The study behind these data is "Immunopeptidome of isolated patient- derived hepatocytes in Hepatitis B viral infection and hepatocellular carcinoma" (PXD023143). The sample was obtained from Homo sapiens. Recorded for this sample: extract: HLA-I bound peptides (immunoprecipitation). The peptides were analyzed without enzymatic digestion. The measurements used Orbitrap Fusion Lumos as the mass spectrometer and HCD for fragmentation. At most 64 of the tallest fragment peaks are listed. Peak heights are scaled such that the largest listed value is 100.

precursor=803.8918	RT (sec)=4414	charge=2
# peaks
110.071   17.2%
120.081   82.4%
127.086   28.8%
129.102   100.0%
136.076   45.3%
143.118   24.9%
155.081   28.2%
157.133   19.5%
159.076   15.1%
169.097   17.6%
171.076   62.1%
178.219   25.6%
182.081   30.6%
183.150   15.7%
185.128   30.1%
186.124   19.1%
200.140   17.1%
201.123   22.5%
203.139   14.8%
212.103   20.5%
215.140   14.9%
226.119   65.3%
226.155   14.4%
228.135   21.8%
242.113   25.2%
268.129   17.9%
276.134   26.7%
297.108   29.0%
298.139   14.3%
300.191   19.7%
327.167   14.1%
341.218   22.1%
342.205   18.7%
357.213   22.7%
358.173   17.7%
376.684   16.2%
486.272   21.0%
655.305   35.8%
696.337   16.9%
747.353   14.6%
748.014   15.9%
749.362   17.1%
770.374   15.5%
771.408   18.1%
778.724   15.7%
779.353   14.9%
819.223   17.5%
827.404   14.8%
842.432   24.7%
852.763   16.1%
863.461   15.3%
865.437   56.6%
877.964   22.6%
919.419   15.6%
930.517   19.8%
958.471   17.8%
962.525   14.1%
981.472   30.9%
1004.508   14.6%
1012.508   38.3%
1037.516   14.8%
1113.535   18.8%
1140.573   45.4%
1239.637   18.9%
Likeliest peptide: NKDPEAPIFQVADY
Confidence: 0.99
Could also be: none found
Modified residues: none; Error: +1.0 ppm; Measured neutral mass: 1605.769 Da; Stretches of unproven order: N1-D3, P4-A6
Explained peaks: 120.08 = immonium F, 136.08 = immonium Y, 182.08 = y1, 226.12 = b2-NH3, 297.11 = y2, 298.14 = internal PEA, 358.17 = b3, 376.68 = b7²⁺, 486.27 = internal PIFQ, 655.31 = b6, 865.44 = b8, 1012.51 = b9, 1140.57 = b10, 1239.64 = b11